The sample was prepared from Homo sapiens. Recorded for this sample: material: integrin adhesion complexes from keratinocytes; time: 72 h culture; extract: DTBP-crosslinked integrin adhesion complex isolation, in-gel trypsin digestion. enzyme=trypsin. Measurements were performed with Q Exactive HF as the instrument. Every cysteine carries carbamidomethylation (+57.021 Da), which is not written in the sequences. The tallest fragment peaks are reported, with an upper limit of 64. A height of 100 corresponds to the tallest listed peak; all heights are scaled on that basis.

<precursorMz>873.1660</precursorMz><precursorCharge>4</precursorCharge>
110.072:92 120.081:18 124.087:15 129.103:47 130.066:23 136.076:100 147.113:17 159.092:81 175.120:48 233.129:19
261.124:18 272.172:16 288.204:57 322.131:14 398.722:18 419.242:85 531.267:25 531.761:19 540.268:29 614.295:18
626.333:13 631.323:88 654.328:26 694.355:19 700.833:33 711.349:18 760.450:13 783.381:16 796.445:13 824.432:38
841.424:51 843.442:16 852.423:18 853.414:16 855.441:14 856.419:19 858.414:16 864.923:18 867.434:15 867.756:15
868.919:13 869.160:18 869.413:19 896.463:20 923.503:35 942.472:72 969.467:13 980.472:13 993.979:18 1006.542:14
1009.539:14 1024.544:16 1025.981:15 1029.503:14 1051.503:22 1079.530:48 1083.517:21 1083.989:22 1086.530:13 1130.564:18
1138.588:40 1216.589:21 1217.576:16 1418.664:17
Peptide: YPIEHGIITNWDDM(+15.99)EKIW(+15.99)HHTFYNELR
Match confidence: strong
PTMs: oxidation on M14 and oxidation on W18; Elemental formula: C160H225N41O46S; Calculated mass: 3488.6248 Da; Precursor error: +2.9 ppm; Bond coverage: 13 of 26; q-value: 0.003
Peak annotations: imm Y (136.08), imm H (110.07), imm W (159.09), y7 (942.47), y2 (288.20), y6 (841.42), y8 (1079.53), y1 (175.12), b10 (1138.59), b8 (923.50), y10-H2O++ (700.83), y8++ (540.27), b11-NH3++ (654.33), y8-H2O++ (531.27), y9 (1216.59), a2 (233.13), y5 (694.36), b12-H2O++ (711.35), imm F (120.08), b2 (261.12), y15-CH4SO++ (993.98), y10 (1418.66), b9 (1024.54), y15++ (1025.98), b9-H2O (1006.54)